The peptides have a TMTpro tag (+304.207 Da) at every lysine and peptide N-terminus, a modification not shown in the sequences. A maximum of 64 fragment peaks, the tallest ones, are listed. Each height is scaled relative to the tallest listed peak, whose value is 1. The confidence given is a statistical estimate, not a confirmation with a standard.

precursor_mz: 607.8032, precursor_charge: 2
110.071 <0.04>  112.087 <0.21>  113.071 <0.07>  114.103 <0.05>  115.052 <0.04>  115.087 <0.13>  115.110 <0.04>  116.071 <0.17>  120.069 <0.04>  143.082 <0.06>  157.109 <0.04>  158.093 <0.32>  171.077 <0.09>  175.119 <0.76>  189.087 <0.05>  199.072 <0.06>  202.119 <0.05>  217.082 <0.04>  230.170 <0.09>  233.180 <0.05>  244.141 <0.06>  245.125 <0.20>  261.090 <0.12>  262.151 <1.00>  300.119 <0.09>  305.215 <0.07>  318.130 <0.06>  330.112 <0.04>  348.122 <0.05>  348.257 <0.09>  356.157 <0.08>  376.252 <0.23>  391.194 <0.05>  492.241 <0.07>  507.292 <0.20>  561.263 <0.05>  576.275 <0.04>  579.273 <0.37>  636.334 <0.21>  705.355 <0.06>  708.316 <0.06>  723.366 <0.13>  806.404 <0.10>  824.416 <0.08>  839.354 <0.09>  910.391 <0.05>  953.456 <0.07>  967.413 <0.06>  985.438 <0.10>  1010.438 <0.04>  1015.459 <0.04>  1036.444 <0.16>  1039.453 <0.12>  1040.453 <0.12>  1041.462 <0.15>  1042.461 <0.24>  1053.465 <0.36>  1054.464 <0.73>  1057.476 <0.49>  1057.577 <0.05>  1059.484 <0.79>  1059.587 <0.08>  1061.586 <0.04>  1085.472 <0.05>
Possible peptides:
- AMESTESR	very high, 99%
PTMs: only the fixed ones | Formula: C42[13C]7H84N12[15N]2O19S | Precursor mass error: -1.2 ppm | Intensity explained: 53% | Bond coverage: 7 of 7 | Protein match: Double-stranded RNA-specific adenosine deaminase (ADAR, P55265) | Residues: 980-987 | Species: Homo sapiens | Order not fixed by the main ion series: none
Matched peaks: {"R-NH3 immonium": 112.087, "y1-H2O": 157.109, "y1-NH3": 158.093, "internal ST-H2O": 171.077, "y1": 175.119, "internal ST": 189.087, "internal ES-H2O": 199.072, "internal ES": 217.082, "y2-H2O": 244.141, "y2-NH3": 245.125, "internal ME": 261.090, "y2": 262.151, "internal EST-H2O": 300.119, "tag ion": 305.215, "internal EST": 318.130, "internal MES-H2O": 330.112, "internal MES": 348.122, "a1": 348.257, "b1": 376.252, "y3": 391.194, "y4": 492.241, "b2": 507.292, "y5-H2O": 561.263, "y5": 579.273, "b3": 636.334, "b4-H2O": 705.355, "y6": 708.316, "b4": 723.366, "b5-H2O": 806.404, "b5": 824.416, "y7": 839.354, "b6": 953.456}

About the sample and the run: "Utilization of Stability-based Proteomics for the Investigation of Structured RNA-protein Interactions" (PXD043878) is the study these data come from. Species sampled: Homo sapiens. Sample details: strain: LNCaP; material: nuclear lysate. The sample was digested using trypsin. Acquisition details: instrument Orbitrap Exploris 480, fragmentation HCD.